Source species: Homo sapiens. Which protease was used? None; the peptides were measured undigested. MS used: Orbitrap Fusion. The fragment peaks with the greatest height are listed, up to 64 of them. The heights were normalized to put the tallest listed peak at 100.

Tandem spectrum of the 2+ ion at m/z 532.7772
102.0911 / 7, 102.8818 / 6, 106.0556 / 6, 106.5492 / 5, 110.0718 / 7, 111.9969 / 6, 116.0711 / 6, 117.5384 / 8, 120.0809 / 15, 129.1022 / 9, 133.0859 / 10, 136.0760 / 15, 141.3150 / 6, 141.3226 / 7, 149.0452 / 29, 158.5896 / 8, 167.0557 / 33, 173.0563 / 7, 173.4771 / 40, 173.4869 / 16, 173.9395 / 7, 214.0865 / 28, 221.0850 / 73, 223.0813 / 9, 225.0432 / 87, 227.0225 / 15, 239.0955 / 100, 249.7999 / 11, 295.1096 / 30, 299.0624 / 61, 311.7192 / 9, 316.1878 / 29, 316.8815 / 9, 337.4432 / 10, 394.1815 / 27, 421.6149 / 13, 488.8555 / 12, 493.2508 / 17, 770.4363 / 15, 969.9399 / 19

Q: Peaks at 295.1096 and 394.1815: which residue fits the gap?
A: The gap equals 99.0719 and corresponds to valine (V), which has a residue mass of 99.0684.

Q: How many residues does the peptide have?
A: 9 amino acid residues.

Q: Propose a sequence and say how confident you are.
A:
  FM[Oxidation]VVQQPSL, 98%

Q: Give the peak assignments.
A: 120.08 (imm. F); 295.11 (b2); 316.19 (y3); 394.18 (b3); 493.25 (b4); 770.44 (y7)

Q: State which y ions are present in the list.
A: y3 and y7.

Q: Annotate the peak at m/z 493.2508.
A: Peak at m/z 493.2508, assigned b4: the first 4 residues (FMVV), charge 1+.

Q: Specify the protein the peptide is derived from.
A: Suppressor of cytokine signaling 6 (SOCS6, O14544), residues 24 to 32.

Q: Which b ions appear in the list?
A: b2, b3 and b4.